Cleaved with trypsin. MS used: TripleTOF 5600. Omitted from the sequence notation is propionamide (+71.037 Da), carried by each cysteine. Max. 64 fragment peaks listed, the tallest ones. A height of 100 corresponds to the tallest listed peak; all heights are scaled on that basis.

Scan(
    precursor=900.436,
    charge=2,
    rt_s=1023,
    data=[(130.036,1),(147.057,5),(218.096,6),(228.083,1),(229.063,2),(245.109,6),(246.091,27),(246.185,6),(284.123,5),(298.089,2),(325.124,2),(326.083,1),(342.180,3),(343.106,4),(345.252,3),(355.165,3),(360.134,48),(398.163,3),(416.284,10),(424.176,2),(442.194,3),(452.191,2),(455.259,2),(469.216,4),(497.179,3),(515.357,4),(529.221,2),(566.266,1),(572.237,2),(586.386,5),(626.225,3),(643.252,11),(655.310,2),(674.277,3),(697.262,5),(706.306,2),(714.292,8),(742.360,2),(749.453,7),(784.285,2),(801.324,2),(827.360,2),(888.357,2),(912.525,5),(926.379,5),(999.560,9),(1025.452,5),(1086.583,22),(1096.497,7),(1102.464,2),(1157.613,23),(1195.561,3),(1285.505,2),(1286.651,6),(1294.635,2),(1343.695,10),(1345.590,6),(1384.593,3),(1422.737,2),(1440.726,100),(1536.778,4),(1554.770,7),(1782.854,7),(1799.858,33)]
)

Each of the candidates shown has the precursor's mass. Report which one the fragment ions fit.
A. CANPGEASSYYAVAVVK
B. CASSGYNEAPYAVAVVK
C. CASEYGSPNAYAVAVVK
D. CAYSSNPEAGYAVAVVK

The answer is A.

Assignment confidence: 99%
Ions assigned:
147.057  a1
218.096  a2
228.083  b2-H2O
246.091  b2
246.185  y2
284.123  internal PGE
343.106  b3-NH3
345.252  y3
360.134  b3
416.284  y4
442.194  internal PGEAS
497.179  b5-NH3
515.357  y5
586.386  y6
626.225  b6-NH3
643.252  b6
697.262  b7-NH3
714.292  b7
749.453  y7
784.285  b8-NH3
801.324  b8
888.357  b9
912.525  y8
999.560  y9
1086.583  y10
1157.613  y11
1285.505  b12
1286.651  y12
1343.695  y13
1384.593  b13
1422.737  y14-H2O
1440.726  y14
1536.778  y15-H2O
1554.770  y15
1799.858  p